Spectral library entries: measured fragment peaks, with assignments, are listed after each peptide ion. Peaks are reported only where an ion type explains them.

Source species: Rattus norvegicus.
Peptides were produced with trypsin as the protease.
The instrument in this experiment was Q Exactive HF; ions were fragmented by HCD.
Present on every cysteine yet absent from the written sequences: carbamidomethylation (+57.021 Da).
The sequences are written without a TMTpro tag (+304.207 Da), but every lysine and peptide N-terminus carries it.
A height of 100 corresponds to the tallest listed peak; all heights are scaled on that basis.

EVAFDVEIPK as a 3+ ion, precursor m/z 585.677
120.081;100 imm. F
274.690;19 y2++
305.214;65 whole tag
434.257;25 b1
451.320;94 y1
533.326;33 b2
548.373;78 y2
604.363;53 b3
751.431;13 b4
866.458;61 b5
Certainty: almost certain, 99%

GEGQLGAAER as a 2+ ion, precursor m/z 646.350
158.092;20 y1-NH3
175.119;100 y1
287.135;12 y2-NH3
305.214;14 whole tag
358.172;11 y3-NH3
446.234;9 y4
491.278;16 b2
503.257;13 y5
616.340;11 y6
648.363;12 a4
676.358;49 b4
789.443;9 b5
801.420;48 y8
846.462;14 b6
917.499;10 b7
Certainty: almost certain, 99%

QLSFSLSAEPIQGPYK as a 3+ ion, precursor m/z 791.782
120.081;45 imm. F
155.082;11 internal-GP
159.076;12 internal-SA
183.149;93 internal-PI-CO
211.144;32 internal-PI
305.214;23 whole tag
339.202;27 internal-PIQ
356.221;18 y3++
405.278;11 a1
433.273;79 b1
451.320;100 y1
546.357;59 b2
614.383;43 y2
615.379;39 b3-H2O
633.389;68 b3
711.436;58 y3
752.463;14 a4
762.447;17 b4-H2O
768.457;80 y4
780.457;44 b4
849.479;44 b5-H2O
867.489;53 b5
879.488;21 y5-NH3
962.563;13 b6-H2O
980.574;15 b6
1049.595;14 b7-H2O
1067.606;14 b7
1267.685;11 b9
Certainty: almost certain, 99%